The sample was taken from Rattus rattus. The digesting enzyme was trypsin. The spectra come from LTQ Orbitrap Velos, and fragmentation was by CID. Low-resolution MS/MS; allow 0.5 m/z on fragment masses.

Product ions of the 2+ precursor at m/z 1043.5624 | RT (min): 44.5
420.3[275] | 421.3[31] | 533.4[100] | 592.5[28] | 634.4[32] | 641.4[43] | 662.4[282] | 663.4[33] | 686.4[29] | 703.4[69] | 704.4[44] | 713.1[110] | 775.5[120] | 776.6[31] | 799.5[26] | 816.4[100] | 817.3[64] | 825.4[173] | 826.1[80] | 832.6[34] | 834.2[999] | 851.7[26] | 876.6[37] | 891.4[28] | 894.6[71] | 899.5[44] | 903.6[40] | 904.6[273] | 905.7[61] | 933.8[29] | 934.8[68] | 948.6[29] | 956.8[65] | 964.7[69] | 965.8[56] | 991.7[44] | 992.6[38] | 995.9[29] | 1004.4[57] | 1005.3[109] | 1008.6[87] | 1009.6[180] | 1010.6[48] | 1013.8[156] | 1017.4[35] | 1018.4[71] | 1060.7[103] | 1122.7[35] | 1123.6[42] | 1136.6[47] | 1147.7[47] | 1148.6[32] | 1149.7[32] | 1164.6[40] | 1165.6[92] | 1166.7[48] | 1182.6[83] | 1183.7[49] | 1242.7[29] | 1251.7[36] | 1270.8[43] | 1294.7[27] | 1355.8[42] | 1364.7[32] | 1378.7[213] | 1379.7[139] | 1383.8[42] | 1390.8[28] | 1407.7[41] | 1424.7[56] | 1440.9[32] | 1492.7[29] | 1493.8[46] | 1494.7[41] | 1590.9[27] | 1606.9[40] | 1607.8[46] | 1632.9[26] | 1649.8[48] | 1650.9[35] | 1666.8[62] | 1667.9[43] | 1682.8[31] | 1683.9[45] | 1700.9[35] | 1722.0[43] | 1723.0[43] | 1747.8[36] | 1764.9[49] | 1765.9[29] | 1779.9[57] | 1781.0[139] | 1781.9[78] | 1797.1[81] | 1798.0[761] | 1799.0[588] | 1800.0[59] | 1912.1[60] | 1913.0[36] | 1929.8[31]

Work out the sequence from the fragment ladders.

The precursor, m/z 1043.5624 with charge state 2+, has neutral mass 2085.110 Da.

Beginning at water plus a proton (19.018), read the y ions from the C-terminus:
y 703.4: +684.4 = an unresolved gap
y 816.4: +113.0 = L/I
y 1182.6: +366.2 = an unresolved gap
y 1424.7: +242.1 = a gap that could be E + L/I, or N + Q
Going from the last y ion to the whole peptide (MH+): 661.4 = an unresolved gap

Reading from the N-terminal end, the b series starts at a proton (1.007):
b1 420.3: +419.3 = D with the terminal +304.21
b2 533.4: +113.1 = L/I
b3 662.4: +129.0 = E
b4 775.5: +113.1 = L/I
b5 904.6: +129.1 = E
b6 1060.7: +156.1 = R
b8 1270.8: +210.1 = a gap that could be L/I + P
b9 1383.8: +113.0 = L/I
b10 1440.9: +57.1 = G
b 1798.0: +357.1 = an unresolved gap
b 1912.1: +114.1 = N
From the end of the b ladder to the whole peptide (MH+, less water): 156.0 = R

So far the sequence reads (itraq8)-DLELER[210.1 Da]LG[357.1 Da]NR, with masses in place of the unread parts. Any L could be I.

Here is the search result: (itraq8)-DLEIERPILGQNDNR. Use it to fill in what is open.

- PI: calculated 210.137, observed 210.1
- QND: calculated 357.128, observed 357.1
Its calculated mass is 2085.112 Da, and the precursor gives 2085.110.

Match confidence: very strong
Peak labels: 834.2: y14++ | 1798.0: b13 | 1799.0: b13 isotope | 662.4: b3 | 420.3: b1 | 904.6: b5 | 1009.6: y9-NH3 | 1781.0: b13-NH3 | 775.5: b4 | 713.1: y12++ | 1060.7: b6 | 816.4: y7 | 533.4: b2 | 1165.6: y10-NH3 | 1008.6: y9-H2O | 1182.6: y10 | 1781.9: b13-NH3 isotope | 703.4: y6 | 817.3: y7 isotope | 905.7: b5 isotope | 1912.1: b14 | 1779.9: b13-H2O | 1424.7: y12 | 1183.7: y10 isotope | 1010.6: y9-NH3 isotope | 1166.7: y10-NH3 isotope | 1270.8: b8 | 1383.8: b9 | 1355.8: a9 | 1407.7: y12-NH3 | 1164.6: y10-H2O | 876.6: a5 | 1913.0: b14 isotope | 663.4: b3 isotope | 634.4: a3 | 1440.9: b10 | 776.6: b4 isotope | 421.3: b1 isotope | 1242.7: a8 | 686.4: y6-NH3 | 1294.7: y11-NH3 | 799.5: y7-NH3